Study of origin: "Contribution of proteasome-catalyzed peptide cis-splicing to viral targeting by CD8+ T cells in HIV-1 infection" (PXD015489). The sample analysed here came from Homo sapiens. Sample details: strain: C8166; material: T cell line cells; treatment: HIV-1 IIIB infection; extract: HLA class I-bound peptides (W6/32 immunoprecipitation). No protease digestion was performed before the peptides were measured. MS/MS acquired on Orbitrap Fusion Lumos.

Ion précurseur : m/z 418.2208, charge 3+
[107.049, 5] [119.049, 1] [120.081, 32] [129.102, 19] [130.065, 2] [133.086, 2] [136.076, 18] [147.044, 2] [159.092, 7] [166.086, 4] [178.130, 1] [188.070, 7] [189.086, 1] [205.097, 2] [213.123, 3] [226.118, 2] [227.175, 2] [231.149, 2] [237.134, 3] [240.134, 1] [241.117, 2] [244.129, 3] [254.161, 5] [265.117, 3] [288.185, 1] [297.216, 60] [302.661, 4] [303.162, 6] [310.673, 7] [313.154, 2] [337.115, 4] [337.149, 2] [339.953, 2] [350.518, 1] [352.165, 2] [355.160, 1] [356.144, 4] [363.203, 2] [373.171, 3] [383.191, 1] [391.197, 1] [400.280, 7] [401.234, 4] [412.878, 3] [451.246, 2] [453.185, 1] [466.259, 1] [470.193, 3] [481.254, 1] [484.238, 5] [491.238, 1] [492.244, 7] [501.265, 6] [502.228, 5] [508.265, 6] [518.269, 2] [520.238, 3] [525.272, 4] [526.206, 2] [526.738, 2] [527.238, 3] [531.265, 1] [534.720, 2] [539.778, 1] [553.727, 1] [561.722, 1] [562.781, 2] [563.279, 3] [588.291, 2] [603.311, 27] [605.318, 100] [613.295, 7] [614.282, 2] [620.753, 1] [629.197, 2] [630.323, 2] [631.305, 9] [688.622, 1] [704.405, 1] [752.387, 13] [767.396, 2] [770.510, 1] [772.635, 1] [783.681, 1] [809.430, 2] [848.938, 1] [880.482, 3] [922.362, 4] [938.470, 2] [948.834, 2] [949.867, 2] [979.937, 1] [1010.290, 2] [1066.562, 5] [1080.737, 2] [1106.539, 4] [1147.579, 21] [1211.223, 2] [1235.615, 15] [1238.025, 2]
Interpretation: KEDKFPRFW - confident, 99%
Mass error: +0.4 ppm | Backbone bonds with an ion: 7 of 8 | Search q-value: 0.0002 | Organism: Homo sapiens
Annotated peaks: imm F = 120.081; imm W = 159.092; y(1) = 205.097; b(2)-H2O = 240.134; b(2)-NH3 = 241.117; y(4) 2+ = 303.162; y(2) = 352.165; b(3)-H2O = 355.160; b(3)-NH3 = 356.144; b(3) = 373.171; internal DKF = 391.197; b(7) 2+ = 451.246; b(4)-NH3 = 484.238; y(3)-NH3 = 491.238; b(4) = 501.265; y(3) = 508.265; internal EDKF = 520.238; y(8) 2+ = 562.781; y(4)-NH3 = 588.291; y(4) = 605.318; b(5)-H2O = 630.323; b(5)-NH3 = 631.305; y(5) = 752.387; y(6) = 880.482; y(8)-H2O = 1106.539